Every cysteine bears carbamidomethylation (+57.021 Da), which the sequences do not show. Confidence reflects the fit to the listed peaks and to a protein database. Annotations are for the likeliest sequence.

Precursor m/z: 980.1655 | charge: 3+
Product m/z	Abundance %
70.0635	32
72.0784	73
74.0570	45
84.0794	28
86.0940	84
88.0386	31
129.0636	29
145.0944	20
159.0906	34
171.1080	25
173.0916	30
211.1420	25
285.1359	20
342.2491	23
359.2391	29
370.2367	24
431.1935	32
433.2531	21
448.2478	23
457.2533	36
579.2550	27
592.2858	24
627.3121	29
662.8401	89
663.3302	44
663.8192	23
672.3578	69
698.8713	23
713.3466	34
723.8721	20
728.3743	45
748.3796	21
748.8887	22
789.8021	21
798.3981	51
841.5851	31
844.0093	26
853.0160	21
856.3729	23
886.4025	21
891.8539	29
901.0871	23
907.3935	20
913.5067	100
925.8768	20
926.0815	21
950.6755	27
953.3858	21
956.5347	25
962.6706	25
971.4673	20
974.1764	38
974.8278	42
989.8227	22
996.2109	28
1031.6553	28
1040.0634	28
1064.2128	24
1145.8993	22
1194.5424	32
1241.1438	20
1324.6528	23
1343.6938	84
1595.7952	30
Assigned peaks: y3 (359.2391) | y9 (913.5067) | y9(2+) (457.2533) | y13 (1343.6938) | y13(2+) (672.3578) | b12(2+) (627.3121) | b13 (1324.6528) | b13(2+) (662.8401) | b16 (1595.7952) | b16(2+) (798.3981) | y9-H2O(2+) (448.2478) | precursor-H2O(3+) (974.1764) | internal-PADF (431.1935) | immonium P (70.0635) | immonium V (72.0784) | immonium L/I (86.0940) | immonium D (88.0386)
Best match: AIAGFLADHDIEAVATPADFPLATGDALR (60%) / other (40%)

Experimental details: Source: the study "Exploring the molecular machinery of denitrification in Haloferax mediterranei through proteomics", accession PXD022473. Organism: Haloferax mediterranei ATCC 33500. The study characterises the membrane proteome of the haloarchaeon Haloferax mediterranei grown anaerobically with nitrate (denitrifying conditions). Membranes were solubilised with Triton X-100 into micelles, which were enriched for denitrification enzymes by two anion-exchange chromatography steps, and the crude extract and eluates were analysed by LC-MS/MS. The sample: strain: R-4 (ATCC 33500); material: membrane fraction (detergent micelles); genotype: wild type; treatment: anaerobic with 50 mM nitrate (denitrifying); time: 6 days anaerobic incubation; medium: 20% salt water with 0.5% yeast extract; extract: Triton X-100 solubilised membrane proteins; method: reversed-phase peptide LC, positive ESI QTOF, Auto MS/MS. The sample was digested using trypsin. The data were collected using CID fragmentation.